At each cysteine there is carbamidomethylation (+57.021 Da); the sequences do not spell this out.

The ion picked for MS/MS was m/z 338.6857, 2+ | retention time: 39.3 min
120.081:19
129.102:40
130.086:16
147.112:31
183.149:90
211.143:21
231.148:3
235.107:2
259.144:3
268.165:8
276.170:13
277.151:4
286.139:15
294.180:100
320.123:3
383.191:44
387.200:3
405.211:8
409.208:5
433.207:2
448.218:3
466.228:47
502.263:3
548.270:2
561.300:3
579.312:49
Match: PIGDFK (0.99)
Modifications: none; Theoretical neutral mass: 675.3592 Da; Explained intensity: 95%; Protein match: Nuclear pore complex protein Nup153 (NUP153, P49790); Position in protein: 955-960; Species: Homo sapiens; Precursor neutral mass: 675.357 Da; Order not shown by the fragments: none
Peaks accounted for:
120.081:19 immonium F
129.102:40 y1-H2O
130.086:16 y1-NH3
147.112:31 y1
183.149:90 a2
211.143:21 b2
231.148:3 unknown
235.107:2 unknown
259.144:3 unknown
268.165:8 b3
276.170:13 y2-H2O
277.151:4 y2-NH3
286.139:15 IGD internal
294.180:100 y2
320.123:3 GDF internal
383.191:44 b4
387.200:3 unknown
405.211:8 unknown
409.208:5 y3
433.207:2 IGDF internal
448.218:3 y4-H2O
466.228:47 y4
502.263:3 unknown
548.270:2 unknown
561.300:3 y5-H2O
579.312:49 y5

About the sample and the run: Sample: Homo sapiens. Enzyme: trypsin. Fragmentation used: HCD.